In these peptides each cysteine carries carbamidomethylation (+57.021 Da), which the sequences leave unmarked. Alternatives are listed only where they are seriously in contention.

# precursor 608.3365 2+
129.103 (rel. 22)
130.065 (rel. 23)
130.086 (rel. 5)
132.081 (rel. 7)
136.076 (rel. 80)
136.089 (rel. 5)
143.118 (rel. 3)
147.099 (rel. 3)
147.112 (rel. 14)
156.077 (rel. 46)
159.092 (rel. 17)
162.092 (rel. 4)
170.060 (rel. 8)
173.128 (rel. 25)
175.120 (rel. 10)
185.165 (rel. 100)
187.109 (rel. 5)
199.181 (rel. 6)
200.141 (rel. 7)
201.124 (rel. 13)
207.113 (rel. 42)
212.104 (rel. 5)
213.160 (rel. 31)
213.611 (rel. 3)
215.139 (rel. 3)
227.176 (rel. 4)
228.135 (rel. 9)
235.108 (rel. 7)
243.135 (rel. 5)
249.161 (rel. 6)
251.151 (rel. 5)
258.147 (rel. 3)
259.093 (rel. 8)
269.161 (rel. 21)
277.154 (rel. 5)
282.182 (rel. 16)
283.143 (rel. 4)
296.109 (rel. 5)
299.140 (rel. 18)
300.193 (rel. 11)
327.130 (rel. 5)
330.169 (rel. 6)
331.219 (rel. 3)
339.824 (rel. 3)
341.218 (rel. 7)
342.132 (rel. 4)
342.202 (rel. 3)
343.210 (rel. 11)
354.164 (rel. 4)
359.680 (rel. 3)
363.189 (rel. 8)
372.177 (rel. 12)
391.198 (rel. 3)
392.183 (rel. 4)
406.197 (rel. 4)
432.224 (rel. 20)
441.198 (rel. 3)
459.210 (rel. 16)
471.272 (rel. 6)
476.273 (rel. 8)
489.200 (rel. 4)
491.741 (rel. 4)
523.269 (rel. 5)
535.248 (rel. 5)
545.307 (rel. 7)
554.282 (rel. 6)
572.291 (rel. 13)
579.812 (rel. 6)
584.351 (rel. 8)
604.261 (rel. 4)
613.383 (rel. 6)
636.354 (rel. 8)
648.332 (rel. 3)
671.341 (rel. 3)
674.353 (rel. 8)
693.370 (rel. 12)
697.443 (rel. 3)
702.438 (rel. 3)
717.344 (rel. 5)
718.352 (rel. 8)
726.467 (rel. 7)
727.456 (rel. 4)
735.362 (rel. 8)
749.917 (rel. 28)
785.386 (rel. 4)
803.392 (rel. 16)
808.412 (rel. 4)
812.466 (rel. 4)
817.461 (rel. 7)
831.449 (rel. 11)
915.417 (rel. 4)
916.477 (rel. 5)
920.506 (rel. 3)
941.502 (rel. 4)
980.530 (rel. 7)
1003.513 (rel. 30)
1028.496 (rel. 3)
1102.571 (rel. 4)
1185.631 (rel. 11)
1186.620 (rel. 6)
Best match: IVSIEEIYLH
Confidence: 0.99
PTMs: none; Precursor mass error: +3.1 ppm; Observed mass: 1214.658 Da; Order taken from the database: none
Assignments:
Imm-Y: 136.076
y1: 156.077
a2: 185.165
b2: 213.160
y2-H2O: 251.151
y2: 269.161
b3-H2O: 282.182
b3: 300.193
internal-IEE-H2O: 354.164
internal-IEE: 372.177
internal-EIY: 406.197
y3: 432.224
internal-SIEE: 459.210
y4: 545.307
y5: 674.353
y6-H2O: 785.386
y6: 803.392
y7: 916.477
y8: 1003.513
y9: 1102.571

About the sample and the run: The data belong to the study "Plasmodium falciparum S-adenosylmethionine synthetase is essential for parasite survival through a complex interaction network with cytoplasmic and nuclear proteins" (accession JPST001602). Experimental condition: organism: Plasmodium falciparum; strain: NF54; extract: streptavidin pull-down of biotinylated proteins; method: nanoLC-MS/MS Orbitrap Exploris 480 DDA positive mode. The protease used was trypsin. Fragmented using HCD.